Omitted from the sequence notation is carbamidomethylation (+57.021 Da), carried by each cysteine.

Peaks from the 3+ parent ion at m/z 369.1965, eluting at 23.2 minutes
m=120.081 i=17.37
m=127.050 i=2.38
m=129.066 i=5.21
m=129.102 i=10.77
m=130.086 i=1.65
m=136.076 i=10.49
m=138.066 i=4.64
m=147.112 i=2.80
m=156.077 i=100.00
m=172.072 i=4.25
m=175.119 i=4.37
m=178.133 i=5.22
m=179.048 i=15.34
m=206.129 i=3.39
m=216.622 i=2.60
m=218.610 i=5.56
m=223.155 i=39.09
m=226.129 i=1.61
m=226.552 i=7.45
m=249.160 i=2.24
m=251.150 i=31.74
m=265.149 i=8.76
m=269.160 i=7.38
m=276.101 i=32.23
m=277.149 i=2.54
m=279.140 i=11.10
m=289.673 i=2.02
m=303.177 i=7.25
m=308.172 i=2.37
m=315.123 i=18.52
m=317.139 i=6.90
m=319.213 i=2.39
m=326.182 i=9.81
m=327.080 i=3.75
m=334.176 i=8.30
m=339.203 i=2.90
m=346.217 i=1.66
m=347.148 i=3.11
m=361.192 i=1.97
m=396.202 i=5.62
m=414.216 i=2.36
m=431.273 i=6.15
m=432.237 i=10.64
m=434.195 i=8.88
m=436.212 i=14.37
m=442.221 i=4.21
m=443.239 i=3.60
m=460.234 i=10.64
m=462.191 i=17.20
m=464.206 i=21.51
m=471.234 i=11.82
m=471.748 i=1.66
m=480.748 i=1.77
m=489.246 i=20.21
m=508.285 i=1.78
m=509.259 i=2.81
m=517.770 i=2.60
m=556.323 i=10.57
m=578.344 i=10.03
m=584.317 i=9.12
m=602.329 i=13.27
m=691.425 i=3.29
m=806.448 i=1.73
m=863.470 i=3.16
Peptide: AGNGDIFKGAR
Probability correct: 90%
Modified residues: none; Mass error: +0.1 ppm; Backbone bonds with an ion: 9 of 10; Protein: Fructose-1,6-bisphosphate aldolase, class II (fba, A0ABX5QPG2); Species: Fervidobacterium changbaicum; Observed mass: 1104.568 Da; Peptide ends: one end was not made by the enzyme; Residues whose order the peaks leave open: G9-A10
Annotation: 175.119 y1; 303.177 y3; 431.273 y4; 578.344 y5; 289.673 y5^2; 691.425 y6; 346.217 y6^2; 806.448 y7; 863.470 y8; 432.237 y8^2; 517.770 y10^2; 129.066 b2; 480.748 y9-NH3^2; 509.259 y10-NH3^2; 120.081 imm F

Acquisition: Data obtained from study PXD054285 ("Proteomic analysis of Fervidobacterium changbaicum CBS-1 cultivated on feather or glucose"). The biological material was derived from Fervidobacterium changbaicum. Conditions of this sample: strain: CBS-1; genome: CP026721. Digest: trypsin. Measured on Orbitrap Exploris 480.